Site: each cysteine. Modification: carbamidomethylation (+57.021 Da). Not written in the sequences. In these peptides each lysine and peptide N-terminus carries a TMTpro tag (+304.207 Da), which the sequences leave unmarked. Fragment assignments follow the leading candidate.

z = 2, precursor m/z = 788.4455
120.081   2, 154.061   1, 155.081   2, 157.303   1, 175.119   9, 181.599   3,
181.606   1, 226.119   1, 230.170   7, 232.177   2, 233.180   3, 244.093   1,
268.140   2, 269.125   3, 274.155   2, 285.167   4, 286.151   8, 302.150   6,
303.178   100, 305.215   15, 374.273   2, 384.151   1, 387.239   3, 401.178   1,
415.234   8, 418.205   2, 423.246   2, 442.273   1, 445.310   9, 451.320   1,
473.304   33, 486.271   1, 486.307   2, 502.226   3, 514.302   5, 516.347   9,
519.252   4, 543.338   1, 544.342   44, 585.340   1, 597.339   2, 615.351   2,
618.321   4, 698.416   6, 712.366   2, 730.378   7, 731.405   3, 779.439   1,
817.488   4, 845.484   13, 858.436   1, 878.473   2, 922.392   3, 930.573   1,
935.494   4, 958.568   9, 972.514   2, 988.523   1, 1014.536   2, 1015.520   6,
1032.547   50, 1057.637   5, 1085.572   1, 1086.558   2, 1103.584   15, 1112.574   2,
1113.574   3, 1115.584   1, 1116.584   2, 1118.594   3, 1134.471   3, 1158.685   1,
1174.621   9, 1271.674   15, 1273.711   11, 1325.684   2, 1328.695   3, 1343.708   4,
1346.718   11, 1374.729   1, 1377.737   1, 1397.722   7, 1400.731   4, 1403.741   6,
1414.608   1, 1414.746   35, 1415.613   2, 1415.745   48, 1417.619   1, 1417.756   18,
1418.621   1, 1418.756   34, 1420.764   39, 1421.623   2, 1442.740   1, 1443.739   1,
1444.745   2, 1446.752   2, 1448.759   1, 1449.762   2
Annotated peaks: 120.081: imm. F, 155.081: int(PG), 175.119: y1, 226.119: int(APG), 244.093: int(DQ), 285.167: y2-H2O, 286.151: y2-NH3, 302.150: int(PGF), 303.178: y2, 305.215: intact tag, 374.273: a1, 401.178: y3-NH3, 415.234: int(PGFL), 418.205: y3, 445.310: a2, 473.304: b2, 502.226: y4-NH3, 514.302: int(PGFLV), 516.347: a3, 519.252: y4, 544.342: b3, 615.351: int(PGFLVT), 618.321: y5, 698.416: b5, 731.405: y6, 779.439: precursor-H2O²⁺, 817.488: a6, 845.484: b6, 878.473: y7, 930.573: a7, 935.494: y8, 958.568: b7, 1014.536: y9-H2O, 1015.520: y9-NH3, 1032.547: y9, 1057.637: b8, 1085.572: y10-H2O, 1086.558: y10-NH3, 1103.584: y10, 1158.685: b9, 1174.621: y11, 1273.711: b10
Interpretation: PAAPGFLVTDQR (99%)
Formula: C65[13C]7H115N17[15N]2O20; Theoretical neutral mass: 1574.8741 Da; Error: +1.5 ppm; Matched intensity: 57%; Protein's organism: Mus musculus; Neutral mass: 1574.876 Da; Order not fixed by the main ion series: none

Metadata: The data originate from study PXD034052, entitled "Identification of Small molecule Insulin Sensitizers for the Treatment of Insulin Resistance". The material is from Mus musculus. Conditions of this sample: multiplex: pooled TMTpro-16plex channels of mixed experimental conditions. Protease for the digest: trypsin. Instrument and fragmentation method: Orbitrap Eclipse, HCD.